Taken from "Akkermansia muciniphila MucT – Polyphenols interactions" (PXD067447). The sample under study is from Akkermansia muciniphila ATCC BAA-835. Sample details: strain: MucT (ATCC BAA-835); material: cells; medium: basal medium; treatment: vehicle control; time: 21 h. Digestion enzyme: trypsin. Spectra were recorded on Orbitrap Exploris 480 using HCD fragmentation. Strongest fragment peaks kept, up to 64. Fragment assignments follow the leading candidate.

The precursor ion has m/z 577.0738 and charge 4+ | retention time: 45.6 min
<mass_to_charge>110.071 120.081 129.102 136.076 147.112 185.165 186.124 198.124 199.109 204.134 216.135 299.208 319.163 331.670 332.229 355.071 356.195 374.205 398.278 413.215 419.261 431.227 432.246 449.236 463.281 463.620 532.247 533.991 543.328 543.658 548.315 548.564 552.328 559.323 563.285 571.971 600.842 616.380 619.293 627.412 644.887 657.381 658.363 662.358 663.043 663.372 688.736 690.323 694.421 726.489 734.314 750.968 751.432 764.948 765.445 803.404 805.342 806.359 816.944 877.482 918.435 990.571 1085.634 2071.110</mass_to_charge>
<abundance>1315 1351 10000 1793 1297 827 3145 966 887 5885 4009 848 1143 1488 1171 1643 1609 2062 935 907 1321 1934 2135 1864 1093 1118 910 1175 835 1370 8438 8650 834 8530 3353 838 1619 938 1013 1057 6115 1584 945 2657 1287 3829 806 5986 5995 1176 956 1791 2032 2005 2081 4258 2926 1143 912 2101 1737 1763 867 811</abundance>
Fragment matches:
129.102 y1-H2O
548.564 y20++++ isotope
548.315 y20++++
644.887 y12++
694.421 y13++
690.323 internal PRYDSA
204.134 y2
563.285 y5
186.124 y2-H2O
805.342 b7
662.358 y6
432.246 y4
877.482 y8
136.076 immonium Y
750.968 y14++
990.571 y9
918.435 b8
147.112 y1
663.043 b18+++
319.163 y3
463.620 y13+++ isotope
463.281 y13+++
734.314 b6
658.363 b12++
616.380 y11++
398.278 internal LVGK
532.247 b4
1085.634 y10-H2O
299.208 internal GKL
543.328 y10-H2O++
552.328 y10++
Candidate: DPRYDSALVGKLISKVMLDGK
Estimated confidence: 0.99
Alternatives: none found
Mods: none
Formula: C102H173N27O31S
Calculated monoisotopic mass: 2304.2512 Da
Explained intensity: 60%
Cleavages seen: 16 of 20
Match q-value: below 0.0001
Precursor neutral mass: 2304.266 Da
Order taken from the database: P2-Y4, D5-S6, S14-K15